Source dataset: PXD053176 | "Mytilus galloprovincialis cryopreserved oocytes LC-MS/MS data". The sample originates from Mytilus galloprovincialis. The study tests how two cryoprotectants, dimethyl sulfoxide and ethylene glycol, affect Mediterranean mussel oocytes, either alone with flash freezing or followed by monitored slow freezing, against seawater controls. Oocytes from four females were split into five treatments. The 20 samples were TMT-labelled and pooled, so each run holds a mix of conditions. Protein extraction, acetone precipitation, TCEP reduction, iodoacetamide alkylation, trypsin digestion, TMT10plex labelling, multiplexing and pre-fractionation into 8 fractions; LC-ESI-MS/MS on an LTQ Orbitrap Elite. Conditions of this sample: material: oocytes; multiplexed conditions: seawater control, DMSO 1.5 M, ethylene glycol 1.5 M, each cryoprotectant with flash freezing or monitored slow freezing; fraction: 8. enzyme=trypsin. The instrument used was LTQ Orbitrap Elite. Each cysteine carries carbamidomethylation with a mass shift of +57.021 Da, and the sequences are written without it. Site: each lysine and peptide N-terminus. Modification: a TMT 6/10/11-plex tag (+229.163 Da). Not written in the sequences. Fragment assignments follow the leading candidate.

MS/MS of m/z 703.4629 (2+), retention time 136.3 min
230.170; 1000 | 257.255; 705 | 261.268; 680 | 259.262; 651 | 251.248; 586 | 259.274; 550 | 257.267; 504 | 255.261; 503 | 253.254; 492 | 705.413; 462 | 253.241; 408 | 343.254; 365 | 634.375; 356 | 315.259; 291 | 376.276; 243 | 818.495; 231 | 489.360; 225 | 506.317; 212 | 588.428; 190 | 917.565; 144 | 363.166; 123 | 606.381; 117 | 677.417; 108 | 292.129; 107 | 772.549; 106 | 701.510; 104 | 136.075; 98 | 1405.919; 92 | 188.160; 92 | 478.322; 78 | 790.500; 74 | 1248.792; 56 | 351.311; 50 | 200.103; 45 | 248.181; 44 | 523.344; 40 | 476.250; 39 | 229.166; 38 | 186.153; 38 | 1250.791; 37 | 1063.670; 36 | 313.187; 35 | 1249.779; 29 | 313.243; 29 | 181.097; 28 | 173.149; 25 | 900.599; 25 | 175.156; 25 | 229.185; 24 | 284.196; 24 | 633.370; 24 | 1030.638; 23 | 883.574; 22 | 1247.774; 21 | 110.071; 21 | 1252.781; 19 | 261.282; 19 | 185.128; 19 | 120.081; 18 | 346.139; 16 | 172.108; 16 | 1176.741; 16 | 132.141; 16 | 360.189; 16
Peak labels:
y1	376.276
y2	489.360
y3	588.428
y4	701.510
y5	772.549
y6	900.599
y7	1063.670
b1	343.254
b2	506.317
b3	634.375
b4	705.413
b5	818.495
b6	917.565
y6-NH3	883.574
a1	315.259
a2	478.322
a3	606.381
a4	677.417
a5	790.500
precursor	1405.919
int. AIV	284.196
int. QAI	313.187
int. YQA	363.166
int. YQAI	476.250
immonium Y	136.075
cleaved tag	230.170
Peptide call: LYQAIVLK
How sure: almost certain, 99%
Monoisotopic mass: 1404.9110 Da
Precursor mass error: +0.2 ppm
Intensity explained: 44%
Bonds covered: 7 of 7
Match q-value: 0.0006
Protein match: Uncharacterized protein (MGAL_10B019598, A0A8B6FN32)
Precursor neutral mass: 1404.911 Da
Order not shown by the fragments: none